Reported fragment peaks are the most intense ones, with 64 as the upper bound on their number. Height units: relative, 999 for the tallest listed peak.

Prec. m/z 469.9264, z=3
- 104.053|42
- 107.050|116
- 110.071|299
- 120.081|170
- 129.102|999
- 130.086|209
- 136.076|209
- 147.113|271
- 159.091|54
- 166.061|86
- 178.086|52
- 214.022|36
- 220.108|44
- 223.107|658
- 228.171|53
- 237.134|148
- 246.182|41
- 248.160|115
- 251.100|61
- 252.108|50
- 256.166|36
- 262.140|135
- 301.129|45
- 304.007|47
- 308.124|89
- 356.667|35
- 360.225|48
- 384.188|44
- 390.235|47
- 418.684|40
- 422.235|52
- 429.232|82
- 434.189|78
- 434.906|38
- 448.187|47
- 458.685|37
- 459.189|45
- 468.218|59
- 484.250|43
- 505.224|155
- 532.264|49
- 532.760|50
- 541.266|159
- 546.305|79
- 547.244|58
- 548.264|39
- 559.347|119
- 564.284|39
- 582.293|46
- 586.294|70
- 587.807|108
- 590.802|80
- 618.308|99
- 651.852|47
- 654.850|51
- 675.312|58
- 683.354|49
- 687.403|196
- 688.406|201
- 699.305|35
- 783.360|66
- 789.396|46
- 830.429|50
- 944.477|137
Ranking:
1. VKVHNFHWNVK (high, 99%)
Formula: C67H98N20O14
Monoisotopic mass: 1406.7571 Da
Cleavages seen: 10 of 10
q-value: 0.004
Source protein: Ferritin-like protein (napA, A0AAI8MLH8)
Location: 20-30
Protein's organism: Helicobacter cinaedi
Precursor neutral mass: 1406.757 Da
Fragment ions:
129.102  y1-H2O
110.071  H immonium
147.113  y1
130.086  y1-NH3
120.081  F immonium
541.266  y8++
944.477  y7
590.802  y9++
546.305  y4
159.091  W immonium
228.171  b2
654.850  y10++
830.429  y6
532.760  y8-NH3++
683.354  y5
360.225  y3
582.293  y9-NH3++
246.182  y2

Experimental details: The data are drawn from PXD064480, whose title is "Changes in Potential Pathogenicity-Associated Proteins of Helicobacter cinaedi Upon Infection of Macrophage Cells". organism=Helicobacter cinaedi CCUG 18818 = ATCC BAA-847. Recorded for this sample: strain: ATCC BAA-847. Digestion was done with trypsin. Analysis was carried out on Q Exactive HF.